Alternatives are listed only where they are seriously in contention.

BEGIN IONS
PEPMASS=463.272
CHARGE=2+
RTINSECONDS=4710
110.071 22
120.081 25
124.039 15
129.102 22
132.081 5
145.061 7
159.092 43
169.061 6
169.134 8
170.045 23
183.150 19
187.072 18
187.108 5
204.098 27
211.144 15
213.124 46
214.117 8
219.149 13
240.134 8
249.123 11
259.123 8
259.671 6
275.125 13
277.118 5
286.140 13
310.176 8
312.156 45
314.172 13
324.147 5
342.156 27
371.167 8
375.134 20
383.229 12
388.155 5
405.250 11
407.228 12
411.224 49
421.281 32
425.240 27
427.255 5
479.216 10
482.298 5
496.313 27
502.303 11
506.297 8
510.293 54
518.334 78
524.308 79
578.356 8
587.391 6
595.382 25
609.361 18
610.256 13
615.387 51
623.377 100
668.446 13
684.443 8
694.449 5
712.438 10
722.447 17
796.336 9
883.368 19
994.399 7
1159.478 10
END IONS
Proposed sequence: LPVDVVVNA (almost certain, 99%)
PTMs: none
Chemical formula: C42H72N10O13
Explained intensity: 45%
Backbone bonds with an ion: 5 of 8
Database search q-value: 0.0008
Protein match: Protein mono-ADP-ribosyltransferase PARP14 (PARP14, Q460N5)
Species: Homo sapiens
Measured neutral mass: 924.529 Da
Residues whose order the peaks leave open: L1-P2, V3-D4, N8-A9
Peak labels:
204.098 → y2
211.144 → b2
425.240 → b4
524.308 → b5
623.377 → b6
722.447 → b7
187.072 → y2-NH3
286.140 → y3-NH3
407.228 → b4-H2O
506.297 → b5-H2O
183.150 → a2
496.313 → a5
595.382 → a6
694.449 → a7
312.156 → internal PVD
314.172 → internal VDV
411.224 → internal PVDV
510.293 → internal PVDVV
609.361 → internal PVDVVV
Looks chimeric with: KVFESWMHHW (3+, m/z 462.89): y2 342.156, y3 479.216, y4 610.256, y5 796.336, y6 883.368, y8 1159.478

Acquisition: The sample derives from Homo sapiens. The sample: material: primary tumor tissue (colon); clinical group: colorectal adenocarcinoma; extract: HLA class I peptides (W6/32 immunoprecipitation). Proteolytic digestion was not part of the sample preparation. Recorded on Orbitrap Ascend.